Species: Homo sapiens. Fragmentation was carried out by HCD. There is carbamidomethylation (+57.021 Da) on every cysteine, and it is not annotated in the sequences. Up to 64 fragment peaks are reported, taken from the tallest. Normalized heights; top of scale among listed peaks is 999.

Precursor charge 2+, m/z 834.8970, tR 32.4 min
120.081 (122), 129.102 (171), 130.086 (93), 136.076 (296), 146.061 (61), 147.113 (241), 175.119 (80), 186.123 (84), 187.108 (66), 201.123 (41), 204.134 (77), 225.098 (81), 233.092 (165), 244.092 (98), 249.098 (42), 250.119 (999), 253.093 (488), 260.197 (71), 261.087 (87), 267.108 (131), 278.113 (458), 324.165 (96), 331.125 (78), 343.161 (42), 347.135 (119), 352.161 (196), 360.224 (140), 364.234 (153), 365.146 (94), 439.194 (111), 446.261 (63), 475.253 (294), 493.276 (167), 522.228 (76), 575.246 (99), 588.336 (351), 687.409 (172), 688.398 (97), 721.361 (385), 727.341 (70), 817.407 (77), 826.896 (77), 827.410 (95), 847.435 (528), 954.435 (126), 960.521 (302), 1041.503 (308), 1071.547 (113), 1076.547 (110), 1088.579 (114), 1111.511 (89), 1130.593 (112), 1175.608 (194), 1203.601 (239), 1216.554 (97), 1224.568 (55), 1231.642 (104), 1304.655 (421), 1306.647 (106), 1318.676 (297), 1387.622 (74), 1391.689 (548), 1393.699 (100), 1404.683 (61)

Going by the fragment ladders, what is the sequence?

The precursor sits at m/z 834.8970 with charge 2+, so the neutral mass is 1667.779 Da.

Here is the y series, read from the C-terminus and starting from water plus a proton (19.018):
y1 147.113: +128.095 = K
y3 360.224: +213.111 = a gap (could be G + R, or N + V, in either order)
y4 475.253: +115.029 = D
y5 588.336: +113.083 = L/I
y6 687.409: +99.073 = V
y7 847.435: +160.026 = C(+57.02)
y8 960.521: +113.086 = L/I
y9 1088.579: +128.058 = Q
y10 1203.601: +115.022 = D
y11 1304.655: +101.054 = T
y12 1391.689: +87.034 = S
Last y -> MH+ (whole peptide): 277.10 = a gap (could be N + Y, in either order)

We read the b series from the N-terminus, starting from a proton (1.007):
b2 278.113: +277.106 = a gap (could be N + Y, in either order)
b3 365.146: +87.033 = S

Putting the steps together: (277.106 Da)STDQLCVLD(213.111 Da)K. This is not a full sequence. Read L as L or I.

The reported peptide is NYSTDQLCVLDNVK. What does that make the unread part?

Gap 277.106 -> NY (277.106)
Gap 213.111 -> NV (213.111)
The whole peptide comes to 1667.782 Da, against 1667.779 measured.

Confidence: firm
Annotation: 129.102: y1-H2O | 130.086: y1-NH3 | 136.076: Y immonium | 147.113: y1 | 244.092: internal DQ | 250.119: a2 | 261.087: b2-NH3 | 278.113: b2 | 343.161: internal LDN | 347.135: b3-H2O | 360.224: y3 | 365.146: b3 | 475.253: y4 | 588.336: y5 | 687.409: y6 | 847.435: y7 | 960.521: y8 | 1071.547: y9-NH3 | 1088.579: y9 | 1203.601: y10 | 1304.655: y11 | 1391.689: y12